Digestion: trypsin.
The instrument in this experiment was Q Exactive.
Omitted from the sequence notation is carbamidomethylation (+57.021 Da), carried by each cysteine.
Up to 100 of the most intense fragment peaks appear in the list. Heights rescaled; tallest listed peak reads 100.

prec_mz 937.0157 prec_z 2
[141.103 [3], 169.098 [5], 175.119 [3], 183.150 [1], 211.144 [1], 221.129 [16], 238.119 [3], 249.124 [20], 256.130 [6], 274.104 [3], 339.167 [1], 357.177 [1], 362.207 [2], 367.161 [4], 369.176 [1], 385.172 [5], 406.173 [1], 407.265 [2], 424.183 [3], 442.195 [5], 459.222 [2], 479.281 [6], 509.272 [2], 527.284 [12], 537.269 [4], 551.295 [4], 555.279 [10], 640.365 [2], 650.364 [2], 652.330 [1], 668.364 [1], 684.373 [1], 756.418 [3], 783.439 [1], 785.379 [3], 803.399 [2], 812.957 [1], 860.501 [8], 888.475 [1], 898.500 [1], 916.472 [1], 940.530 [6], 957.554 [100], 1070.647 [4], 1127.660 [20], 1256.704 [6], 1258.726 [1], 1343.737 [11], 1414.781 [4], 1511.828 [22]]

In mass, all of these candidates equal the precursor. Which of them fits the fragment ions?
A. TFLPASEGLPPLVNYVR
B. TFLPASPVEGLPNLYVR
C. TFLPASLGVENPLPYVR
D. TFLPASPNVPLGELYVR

Choice A, TFLPASEGLPPLVNYVR. Matched b and y ions by option: 18 for A, 9 for B, 9 for C and 9 for D.

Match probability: 0.99
Interpreted peaks: 141.103 (int(PA-CO)), 169.098 (int(PA)), 175.119 (y1+), 183.150 (int(LP-CO)), 211.144 (int(LP)), 221.129 (a2+), 238.119 (int(PAS-H2O)), 249.124 (b2+), 256.130 (int(PAS)), 274.104 (int(SEG)), 362.207 (b3+), 385.172 (int(PASE)), 407.265 (int(PPLV)), 442.195 (int(PASEG)), 479.281 (y8++), 551.295 (y4+), 555.279 (int(PASEGL)), 650.364 (y5+), 684.373 (int(PPLVNY)), 756.418 (y14++), 785.379 (b8-H2O+), 803.399 (b8+), 812.957 (y15++), 860.501 (y7+), 916.472 (b9+), 940.530 (y8-NH3+), 957.554 (y8+), 1070.647 (y9+), 1127.660 (y10+), 1256.704 (y11+), 1343.737 (y12+), 1414.781 (y13+), 1511.828 (y14+)